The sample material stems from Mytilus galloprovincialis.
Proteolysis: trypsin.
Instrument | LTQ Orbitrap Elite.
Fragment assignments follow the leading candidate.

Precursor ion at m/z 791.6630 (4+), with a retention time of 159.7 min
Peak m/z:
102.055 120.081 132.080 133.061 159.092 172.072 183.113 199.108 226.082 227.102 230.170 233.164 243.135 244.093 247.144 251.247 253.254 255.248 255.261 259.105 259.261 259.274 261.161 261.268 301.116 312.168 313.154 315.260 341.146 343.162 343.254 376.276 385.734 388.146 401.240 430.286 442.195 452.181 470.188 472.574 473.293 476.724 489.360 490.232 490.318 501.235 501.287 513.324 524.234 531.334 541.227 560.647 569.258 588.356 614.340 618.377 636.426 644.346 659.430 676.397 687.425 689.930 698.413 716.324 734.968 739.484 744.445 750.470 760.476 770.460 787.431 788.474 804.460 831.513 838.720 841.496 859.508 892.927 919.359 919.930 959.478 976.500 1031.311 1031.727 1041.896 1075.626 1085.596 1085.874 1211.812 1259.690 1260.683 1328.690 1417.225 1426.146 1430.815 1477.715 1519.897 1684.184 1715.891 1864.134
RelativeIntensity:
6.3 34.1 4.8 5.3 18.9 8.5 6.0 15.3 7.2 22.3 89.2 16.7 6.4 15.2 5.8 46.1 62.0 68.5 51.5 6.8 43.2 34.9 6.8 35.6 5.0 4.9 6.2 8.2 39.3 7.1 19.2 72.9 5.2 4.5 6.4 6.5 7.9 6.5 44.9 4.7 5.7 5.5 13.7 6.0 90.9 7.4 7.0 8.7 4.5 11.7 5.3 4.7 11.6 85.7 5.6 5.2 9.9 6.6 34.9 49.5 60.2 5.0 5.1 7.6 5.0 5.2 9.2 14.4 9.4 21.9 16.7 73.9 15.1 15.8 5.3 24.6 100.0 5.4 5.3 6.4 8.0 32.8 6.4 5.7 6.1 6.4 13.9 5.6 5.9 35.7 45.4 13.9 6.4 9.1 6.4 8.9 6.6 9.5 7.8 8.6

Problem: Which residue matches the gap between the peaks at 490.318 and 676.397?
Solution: A difference of 186.079 is observed; it matches tryptophan (W), residue mass 186.079.

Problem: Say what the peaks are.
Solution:
  376.276 y1 +K[+229.1629]
  490.318 y2 +N
  676.397 y3 +W
  804.460 y4 +Q
  976.500 y6 +GD
  343.254 b1 +[+229.1629]-I
  430.286 b2 +S
  531.334 b3 +T
  588.356 b4 +G
  687.425 b5 +V
  788.474 b6 +T
  859.508 b7 +A
  1085.596 b9 +PE
  1328.690 b11 +NE
  473.293 y2-NH3
  787.431 y4-NH3
  959.478 y6-NH3
  513.324 b3-H2O
  770.460 b6-H2O
  841.496 b7-H2O
  315.260 a1
  659.430 a5
  760.476 a6
  831.513 a7
  172.072 GN internal
  199.108 PE-CO internal
  226.082 EN-H2O internal
  227.102 PE internal
  233.164 FI-CO internal
  243.135 IE internal
  244.093 EN internal
  247.144 VF internal
  259.105 SGN internal
  261.161 FI internal
  301.116 GDQ internal
  341.146 PEN internal
  343.162 NEV internal
  388.146 ESGN internal
  470.188 PENE internal
  490.232 NEVF internal
  569.258 PENEV internal
  716.324 PENEVF internal
  102.055 immonium E
  120.081 immonium F
  159.092 immonium W
  230.170 cleaved tag

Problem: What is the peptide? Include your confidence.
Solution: [+229.1629]-ISTGVTAPENEVFIESGNLGDQWNK[+229.1629], probability 99%

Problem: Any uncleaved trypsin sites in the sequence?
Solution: No missed sites.